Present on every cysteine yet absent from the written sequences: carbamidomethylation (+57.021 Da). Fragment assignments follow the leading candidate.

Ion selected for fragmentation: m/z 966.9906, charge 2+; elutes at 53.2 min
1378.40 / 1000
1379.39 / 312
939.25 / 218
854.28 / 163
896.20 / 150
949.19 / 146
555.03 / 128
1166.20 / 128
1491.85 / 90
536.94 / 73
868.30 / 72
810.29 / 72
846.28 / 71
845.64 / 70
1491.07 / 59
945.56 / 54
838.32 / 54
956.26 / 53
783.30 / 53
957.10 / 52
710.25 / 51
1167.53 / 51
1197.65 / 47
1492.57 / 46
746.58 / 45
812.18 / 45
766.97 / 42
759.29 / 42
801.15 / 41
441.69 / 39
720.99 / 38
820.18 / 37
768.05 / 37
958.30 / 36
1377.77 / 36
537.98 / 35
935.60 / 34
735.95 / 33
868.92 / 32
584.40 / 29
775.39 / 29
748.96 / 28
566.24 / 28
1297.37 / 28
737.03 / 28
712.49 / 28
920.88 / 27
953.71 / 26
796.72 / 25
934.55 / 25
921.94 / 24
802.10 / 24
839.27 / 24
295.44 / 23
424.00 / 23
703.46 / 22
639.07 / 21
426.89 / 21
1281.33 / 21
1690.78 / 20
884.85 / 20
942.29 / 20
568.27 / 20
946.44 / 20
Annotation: y12 (1378.40); y12 13C (1379.39); y8-NH3 (939.25); a9 (949.19); b5 (555.03); y10 (1166.20); y13 (1491.85); y14^2 (810.29); b8-H2O (846.28); y8 (956.26); b4-H2O (424.00); y11 (1281.33); y15 (1690.78)
Peptide: EIAQLPDPIGYVEEMTK - 99%
Molecular formula: C86H137N19O29S
Precursor error: +6.0 ppm
Explained intensity: 52%
Bond coverage: 7 of 16
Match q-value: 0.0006
Source protein: Gamma-glutamyl phosphate reductase (proA, A0A2T5IFT1)
Residues: 85-101
Order taken from the database: E1-I2, P8-I9, G10-K17

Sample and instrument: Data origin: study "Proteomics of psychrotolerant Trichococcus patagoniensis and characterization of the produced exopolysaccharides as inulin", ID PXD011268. Source organism: Trichococcus patagoniensis. Conditions of this sample: strain: DSM 18806T; material: cells; treatment: growth at 0 °C; extract: French press lysate, in-gel tryptic digest; fraction: gel slice c. Protease for the digest: trypsin. Tandem mass spectra were obtained on LTQ Orbitrap by means of CID fragmentation. Low-resolution MS/MS; allow 0.5 m/z on fragment masses.